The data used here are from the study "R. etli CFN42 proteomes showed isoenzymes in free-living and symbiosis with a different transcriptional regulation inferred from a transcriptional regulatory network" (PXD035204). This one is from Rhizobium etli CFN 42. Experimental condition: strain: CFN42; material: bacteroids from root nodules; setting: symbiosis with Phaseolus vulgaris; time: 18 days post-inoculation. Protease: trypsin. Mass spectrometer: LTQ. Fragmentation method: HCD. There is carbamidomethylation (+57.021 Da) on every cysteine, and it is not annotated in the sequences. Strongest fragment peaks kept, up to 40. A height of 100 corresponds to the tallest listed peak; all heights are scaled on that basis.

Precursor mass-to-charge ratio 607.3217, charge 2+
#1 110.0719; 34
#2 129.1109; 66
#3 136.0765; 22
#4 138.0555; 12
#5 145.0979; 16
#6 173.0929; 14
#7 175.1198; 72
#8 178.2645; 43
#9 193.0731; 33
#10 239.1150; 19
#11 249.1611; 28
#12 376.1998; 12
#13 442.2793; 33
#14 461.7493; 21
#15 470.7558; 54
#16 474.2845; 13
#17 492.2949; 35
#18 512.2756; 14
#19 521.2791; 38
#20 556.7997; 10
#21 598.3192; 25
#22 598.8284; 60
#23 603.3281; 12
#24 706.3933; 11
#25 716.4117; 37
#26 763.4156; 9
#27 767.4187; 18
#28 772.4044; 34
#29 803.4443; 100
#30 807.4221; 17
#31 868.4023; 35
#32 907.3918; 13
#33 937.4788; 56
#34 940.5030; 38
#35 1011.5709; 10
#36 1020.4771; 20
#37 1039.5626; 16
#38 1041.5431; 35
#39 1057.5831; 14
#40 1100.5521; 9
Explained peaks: 110.0719 immonium H, 145.0979 a_2, 173.0929 b_2, 175.1198 y_1, 239.1150 internal TH, 461.7493 y_7-H2O²⁺, 470.7558 y_7²⁺, 474.2845 y_3, 512.2756 y_8-H2O²⁺, 521.2791 y_8²⁺, 556.7997 y_9²⁺, 598.3192 parent-H2O²⁺, 603.3281 y_4, 716.4117 y_5, 803.4443 y_6, 940.5030 y_7, 1041.5431 y_8
Assignment: TATHSIEWLR
Confidence: almost certain, 99%
Next best: nothing close
Mods: none
Theoretical neutral mass: 1212.6251 Da
Matched intensity: 48%
Organism: Rhizobium etli
Stretches of unproven order: W8-L9
Probable co-eluting peptide: RIMELEPAVR, 2+, precursor 607.34. Ions: 442.2793 y_4, 772.4044 b_6, 1039.5626 b_9, 1057.5831 y_9